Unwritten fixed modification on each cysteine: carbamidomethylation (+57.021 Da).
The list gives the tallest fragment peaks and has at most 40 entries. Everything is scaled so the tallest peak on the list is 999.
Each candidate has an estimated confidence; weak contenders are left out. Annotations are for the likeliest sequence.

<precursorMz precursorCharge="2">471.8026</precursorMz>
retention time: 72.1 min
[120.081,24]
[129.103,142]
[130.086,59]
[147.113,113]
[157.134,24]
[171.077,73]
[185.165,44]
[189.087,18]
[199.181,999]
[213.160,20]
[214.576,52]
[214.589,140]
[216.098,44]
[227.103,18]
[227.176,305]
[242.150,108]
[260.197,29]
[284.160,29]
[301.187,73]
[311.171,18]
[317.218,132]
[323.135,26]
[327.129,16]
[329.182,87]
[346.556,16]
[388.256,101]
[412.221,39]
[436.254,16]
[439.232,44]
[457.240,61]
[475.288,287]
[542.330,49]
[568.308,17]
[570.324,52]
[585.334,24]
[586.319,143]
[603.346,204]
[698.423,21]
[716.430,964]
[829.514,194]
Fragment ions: y1+ (147.113), y2+ (260.197), y3+ (317.218), y4+ (388.256), y5+ (475.288), y6+ (603.346), y7+ (716.430), y8+ (829.514), b2+ (227.176), y1-H2O+ (129.103), y1-NH3+ (130.086), y6-H2O+ (585.334), y6-NH3+ (586.319), y7-H2O+ (698.423), a2+ (199.181), int QS (216.098), int LQ (242.150), int LQS-H2O (311.171), int LQS (329.182)
Candidates, best first: {"IILQSAGIK": "99%"}
Chemical formula: C43H79N11O12; Calculated mass: 941.5910 Da; Share of listed intensity explained: 82%; Bonds covered: 8 of 8; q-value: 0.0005; Precursor neutral mass: 941.591 Da; Order not fixed by the main ion series: none

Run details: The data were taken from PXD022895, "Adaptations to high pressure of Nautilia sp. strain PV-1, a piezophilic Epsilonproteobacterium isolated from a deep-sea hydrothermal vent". The sample material stems from Nautilia sp. PV-1. Experimental condition: strain: PV-1; material: cells; genome: NZ_CP026530. Proteolytic enzyme: trypsin. Spectra were acquired on Q Exactive HF.